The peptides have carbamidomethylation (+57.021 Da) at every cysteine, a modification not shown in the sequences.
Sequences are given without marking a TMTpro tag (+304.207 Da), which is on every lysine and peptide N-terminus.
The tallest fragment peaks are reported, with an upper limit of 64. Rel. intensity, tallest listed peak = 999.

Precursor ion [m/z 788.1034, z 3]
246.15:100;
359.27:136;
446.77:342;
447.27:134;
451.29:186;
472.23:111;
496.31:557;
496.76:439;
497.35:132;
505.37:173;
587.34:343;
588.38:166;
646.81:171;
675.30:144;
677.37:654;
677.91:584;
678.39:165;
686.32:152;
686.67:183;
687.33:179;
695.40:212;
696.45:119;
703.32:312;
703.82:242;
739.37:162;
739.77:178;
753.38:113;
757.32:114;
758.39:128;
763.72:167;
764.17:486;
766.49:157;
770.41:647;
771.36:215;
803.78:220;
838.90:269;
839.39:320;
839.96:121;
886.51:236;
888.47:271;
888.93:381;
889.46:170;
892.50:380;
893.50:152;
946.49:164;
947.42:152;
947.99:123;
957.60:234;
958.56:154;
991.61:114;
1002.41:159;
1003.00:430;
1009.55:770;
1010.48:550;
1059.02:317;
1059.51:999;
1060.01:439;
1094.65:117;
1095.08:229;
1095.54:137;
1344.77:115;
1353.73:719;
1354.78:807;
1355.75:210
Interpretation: FSGVAGSVPDALAEAVDLIAR
Confidence in the match: 0.99
Modifications: only the fixed ones | Calculated mass: 2361.2865 Da | Mass error: +0.8 ppm | Share of listed intensity explained: 53% | Bonds covered: 14 of 20 | From protein: Bifunctional protein: zinc-containing alcohol dehydrogenase, quinone oxidoreductase (NADPH:quinone reductase), Similar to arginate lyase (KY5_7498, A0A291QLX3) | Location: 241-261 | Species: Streptomyces formicae | Observed mass: 2361.288 Da | Stretches of unproven order: F1-V4, S7-V8, P9-A11
Annotation: 246.15 [y2]; 359.27 [y3]; 472.23 [y4]; 587.34 [y5]; 588.38 [y5 M+1]; 646.81 [b11(2+)]; 677.37 [y13(2+)]; 686.32 [y6]; 695.40 [b4]; 696.45 [b4 M+1]; 703.32 [b12(2+)]; 739.37 [b13(2+) or y7-H2O]; 757.32 [y7]; 766.49 [b5]; 770.41 [y15(2+)]; 839.39 [b15(2+)]; 886.51 [y8]; 888.93 [b16(2+)]; 892.50 [b7-H2O]; 893.50 [b7-H2O M+1]; 946.49 [b17(2+)]; 957.60 [y9]; 958.56 [y9 M+1]; 991.61 [b8-H2O]; 1003.00 [b18(2+)]; 1009.55 [b8]; 1010.48 [b8 M+1]; 1059.51 [b19(2+)]; 1095.08 [b20(2+)]; 1353.73 [y13]

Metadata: Organism: Streptomyces formicae. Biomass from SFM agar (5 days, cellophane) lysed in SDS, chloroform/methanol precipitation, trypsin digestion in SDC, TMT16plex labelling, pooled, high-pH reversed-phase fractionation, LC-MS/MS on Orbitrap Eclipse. The sample: material: whole-cell biomass; medium: SFM agar; time: 5 days growth. The digest was prepared with trypsin. Spectra were acquired by CID fragmentation; the instrument was Orbitrap Eclipse. Fragment tolerance: 0.5 m/z.